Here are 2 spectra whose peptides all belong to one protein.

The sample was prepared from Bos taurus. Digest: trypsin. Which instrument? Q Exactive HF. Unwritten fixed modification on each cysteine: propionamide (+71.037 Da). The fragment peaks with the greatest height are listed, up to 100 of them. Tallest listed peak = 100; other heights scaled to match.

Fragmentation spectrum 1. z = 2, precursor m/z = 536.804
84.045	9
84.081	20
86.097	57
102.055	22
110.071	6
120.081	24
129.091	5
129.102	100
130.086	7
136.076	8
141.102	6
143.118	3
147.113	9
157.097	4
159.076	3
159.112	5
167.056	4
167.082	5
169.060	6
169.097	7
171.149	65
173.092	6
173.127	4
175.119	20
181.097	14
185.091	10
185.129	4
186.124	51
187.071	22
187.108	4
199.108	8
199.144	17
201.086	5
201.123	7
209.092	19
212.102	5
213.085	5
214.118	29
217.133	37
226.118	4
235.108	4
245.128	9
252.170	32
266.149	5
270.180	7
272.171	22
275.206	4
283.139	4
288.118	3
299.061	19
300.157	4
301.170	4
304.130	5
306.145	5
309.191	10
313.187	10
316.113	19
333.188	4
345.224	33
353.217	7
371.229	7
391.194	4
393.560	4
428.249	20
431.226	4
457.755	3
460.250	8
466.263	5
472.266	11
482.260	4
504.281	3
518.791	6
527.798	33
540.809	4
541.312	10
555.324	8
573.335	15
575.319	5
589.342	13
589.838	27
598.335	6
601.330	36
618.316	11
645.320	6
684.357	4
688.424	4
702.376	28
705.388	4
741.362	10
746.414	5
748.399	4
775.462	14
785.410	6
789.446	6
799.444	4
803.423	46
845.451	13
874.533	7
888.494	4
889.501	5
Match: [+27.9949]-LKTELDGLR
Estimated confidence: strong, 90%
Annotated peaks: 86.097 imm(L/I) | 803.423 y7 | 345.224 y3 | 527.798 precursor-18^2 | 252.170 b2-18 | 702.376 y6 | 102.055 imm(E) | 175.119 y1 | 84.081 imm(K-17) | 573.335 y5 | 84.045 imm(E-18) | 555.324 y5-18 | 460.250 y4 | 270.180 b2 | 353.217 b3-18 | 371.229 b3 | 785.410 b7 | 466.263 y8^2 | 482.260 b4-18 | 457.755 y8-17^2

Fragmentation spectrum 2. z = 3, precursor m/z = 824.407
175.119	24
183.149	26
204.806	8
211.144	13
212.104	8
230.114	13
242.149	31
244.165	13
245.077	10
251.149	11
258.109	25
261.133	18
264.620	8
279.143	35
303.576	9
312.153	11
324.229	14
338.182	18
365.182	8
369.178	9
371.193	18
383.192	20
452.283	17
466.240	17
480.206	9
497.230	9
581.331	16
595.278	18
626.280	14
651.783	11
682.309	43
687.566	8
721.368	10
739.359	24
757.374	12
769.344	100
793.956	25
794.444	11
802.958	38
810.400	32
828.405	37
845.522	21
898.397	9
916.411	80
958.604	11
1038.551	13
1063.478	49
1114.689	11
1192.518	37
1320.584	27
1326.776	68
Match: EDLGTQLAPIIQEFFSSEQYR
Estimated confidence: very strong, 99%
Annotated peaks: 769.344 y6 | 916.411 y7 | 1063.478 y8 | 682.309 y5 | 1192.518 y9 | 828.405 b8 | 810.400 b8-18 | 242.149 internal QL | 1320.584 y10 | 183.149 internal PI-28 | 258.109 internal QE | 739.359 b7-18 | 175.119 y1 | 338.182 y2 | 371.193 internal IQE | 595.278 y4 | 466.240 y3 | 452.283 internal PIIQ | 581.331 internal PIIQE | 324.229 internal PII | 626.280 b6-18 | 211.144 internal PI | 1038.551 b10 | 230.114 internal TQ | 757.374 b7 | 651.783 y10-18^2 | 245.077 b2 | 898.397 y7-18 | 212.104 internal TQ-18

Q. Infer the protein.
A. 3-hydroxyanthranilate 3,4-dioxygenase (HAAO, Q0VCA8).

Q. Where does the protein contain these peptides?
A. LKTELDGLR (109-117), EDLGTQLAPIIQEFFSSEQYR (135-155).

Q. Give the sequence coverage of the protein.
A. A total of 30 of 286 residues (10%).